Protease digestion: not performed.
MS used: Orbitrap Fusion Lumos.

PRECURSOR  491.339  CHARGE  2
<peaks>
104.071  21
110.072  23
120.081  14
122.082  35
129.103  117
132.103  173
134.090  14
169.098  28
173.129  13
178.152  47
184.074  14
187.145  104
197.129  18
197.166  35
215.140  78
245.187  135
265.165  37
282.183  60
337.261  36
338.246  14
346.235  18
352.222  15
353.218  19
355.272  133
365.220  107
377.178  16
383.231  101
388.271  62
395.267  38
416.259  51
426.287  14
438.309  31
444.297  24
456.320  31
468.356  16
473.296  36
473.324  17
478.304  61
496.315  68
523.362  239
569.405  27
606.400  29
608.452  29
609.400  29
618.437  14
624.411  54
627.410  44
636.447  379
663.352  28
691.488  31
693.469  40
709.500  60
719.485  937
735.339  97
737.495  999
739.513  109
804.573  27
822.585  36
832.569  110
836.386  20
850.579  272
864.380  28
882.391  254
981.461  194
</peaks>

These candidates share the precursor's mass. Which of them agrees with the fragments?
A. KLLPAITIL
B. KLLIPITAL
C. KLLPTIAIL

Result: A, KLLPAITIL.

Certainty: confident, 99%
Fragment ions: 132.103 y1 | 169.098 internal PA | 187.145 internal IT-28 | 197.129 internal IT-18 | 215.140 internal IT | 245.187 y2 | 282.183 internal LPA | 337.261 b3-18 | 338.246 b3-17 | 346.235 y3 | 355.272 b3 | 383.231 internal PAIT | 395.267 internal LLPA | 496.315 internal PAITI | 523.362 b5 | 608.452 a6 | 609.400 y6-18 | 618.437 b6-18 | 627.410 y6 | 636.447 b6 | 709.500 a7 | 719.485 b7-18 | 737.495 b7 | 822.585 a8 | 832.569 b8-18 | 850.579 b8